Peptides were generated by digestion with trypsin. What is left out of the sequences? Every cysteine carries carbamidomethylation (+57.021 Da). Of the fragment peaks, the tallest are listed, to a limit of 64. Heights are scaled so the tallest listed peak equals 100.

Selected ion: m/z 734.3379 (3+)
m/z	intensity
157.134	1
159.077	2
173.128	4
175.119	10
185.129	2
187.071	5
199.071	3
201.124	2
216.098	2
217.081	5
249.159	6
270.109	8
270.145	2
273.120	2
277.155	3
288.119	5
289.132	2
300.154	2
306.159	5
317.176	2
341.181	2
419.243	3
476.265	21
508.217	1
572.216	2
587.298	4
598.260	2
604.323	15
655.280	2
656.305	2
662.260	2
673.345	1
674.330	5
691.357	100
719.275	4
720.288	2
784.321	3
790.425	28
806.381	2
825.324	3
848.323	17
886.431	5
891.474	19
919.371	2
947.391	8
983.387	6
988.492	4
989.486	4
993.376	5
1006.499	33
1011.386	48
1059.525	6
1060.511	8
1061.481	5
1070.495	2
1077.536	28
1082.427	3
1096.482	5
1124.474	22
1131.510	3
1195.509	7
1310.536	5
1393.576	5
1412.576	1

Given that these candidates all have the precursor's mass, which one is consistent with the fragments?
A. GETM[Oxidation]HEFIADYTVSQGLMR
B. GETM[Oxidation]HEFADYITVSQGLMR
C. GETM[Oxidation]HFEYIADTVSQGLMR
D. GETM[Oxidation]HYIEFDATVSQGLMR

GETM[Oxidation]HFEYIADTVSQGLMR (C). Matched fragment ions of the b and y series: 13 for A, 14 for B, 20 for C and 14 for D.

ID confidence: 99%
Peaks accounted for:
* 157.134 = IA-CO internal
* 159.077 = a(2)
* 173.128 = TV-CO internal
* 175.119 = y(1)
* 185.129 = IA internal
* 187.071 = b(2)
* 199.071 = DT-H2O internal
* 201.124 = TV internal
* 216.098 = SQ internal
* 217.081 = DT internal
* 249.159 = YI-CO internal
* 270.109 = b(3)-H2O
* 273.120 = SQG internal
* 277.155 = YI internal
* 288.119 = b(3)
* 289.132 = y(2)-NH3
* 300.154 = IAD internal
* 306.159 = y(2)
* 419.243 = y(3)
* 476.265 = y(4)
* 508.217 = b(5)-CH4SO
* 572.216 = b(5)
* 587.298 = y(5)-NH3
* 598.260 = b(10)++
* 604.323 = y(5)
* 655.280 = b(6)-CH4SO
* 673.345 = y(6)-H2O
* 674.330 = y(6)-NH3
* 691.357 = y(6)
* 719.275 = b(6)
* 784.321 = b(7)-CH4SO
* 790.425 = y(7)
* 848.323 = b(7)
* 891.474 = y(8)
* 947.391 = b(8)-CH4SO
* 983.387 = a(8)
* 988.492 = y(9)-H2O
* 993.376 = b(8)-H2O
* 1006.499 = y(9)
* 1011.386 = b(8)
* 1059.525 = y(10)-H2O
* 1060.511 = y(10)-NH3
* 1077.536 = y(10)
* 1096.482 = a(9)
* 1124.474 = b(9)
* 1131.510 = b(10)-CH4SO
* 1195.509 = b(10)
* 1310.536 = b(11)
* 1393.576 = b(12)-H2O